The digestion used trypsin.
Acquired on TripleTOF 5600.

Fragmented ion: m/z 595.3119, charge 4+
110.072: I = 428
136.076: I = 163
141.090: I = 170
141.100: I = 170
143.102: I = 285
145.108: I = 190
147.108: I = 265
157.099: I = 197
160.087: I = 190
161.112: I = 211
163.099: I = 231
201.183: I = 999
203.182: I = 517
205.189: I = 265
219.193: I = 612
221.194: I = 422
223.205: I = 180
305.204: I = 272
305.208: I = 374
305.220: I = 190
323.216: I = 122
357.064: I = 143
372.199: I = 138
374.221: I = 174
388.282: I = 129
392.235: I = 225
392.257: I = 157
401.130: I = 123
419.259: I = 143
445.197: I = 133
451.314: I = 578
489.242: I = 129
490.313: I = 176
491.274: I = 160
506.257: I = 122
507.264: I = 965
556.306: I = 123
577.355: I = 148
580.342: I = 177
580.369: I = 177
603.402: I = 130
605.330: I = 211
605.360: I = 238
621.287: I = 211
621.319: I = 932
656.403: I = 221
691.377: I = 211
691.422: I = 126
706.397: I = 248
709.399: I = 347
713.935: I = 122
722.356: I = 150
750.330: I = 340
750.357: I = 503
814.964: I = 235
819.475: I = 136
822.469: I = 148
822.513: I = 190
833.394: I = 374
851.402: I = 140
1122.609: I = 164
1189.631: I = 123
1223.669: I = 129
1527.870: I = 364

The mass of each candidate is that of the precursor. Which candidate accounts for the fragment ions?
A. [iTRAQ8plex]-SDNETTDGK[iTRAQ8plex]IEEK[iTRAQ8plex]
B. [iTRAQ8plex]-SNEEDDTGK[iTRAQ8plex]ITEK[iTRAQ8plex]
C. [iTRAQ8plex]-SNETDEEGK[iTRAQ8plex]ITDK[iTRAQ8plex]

Candidate A: [iTRAQ8plex]-SDNETTDGK[iTRAQ8plex]IEEK[iTRAQ8plex]. Matched b and y ions by option: 13 for A, 3 for B and 4 for C.

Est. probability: 99%
Labelled peaks:
m/z 451.31: y1
m/z 580.37: y2
m/z 709.40: y3
m/z 822.47: y4
m/z 656.40: y6++
m/z 713.94: y7++
m/z 1527.87: y8
m/z 814.96: y9++
m/z 392.24: b1
m/z 507.26: b2
m/z 621.32: b3
m/z 750.36: b4
m/z 851.40: b5
m/z 691.38: y3-H2O
m/z 489.24: b2-H2O
m/z 833.39: b5-H2O
m/z 722.36: a4
m/z 1189.63: parent++
m/z 603.40: GK[iTRAQ8plex]I internal
m/z 605.36: DGK[iTRAQ8plex] internal
m/z 706.40: TDGK[iTRAQ8plex] internal
m/z 305.21: intact tag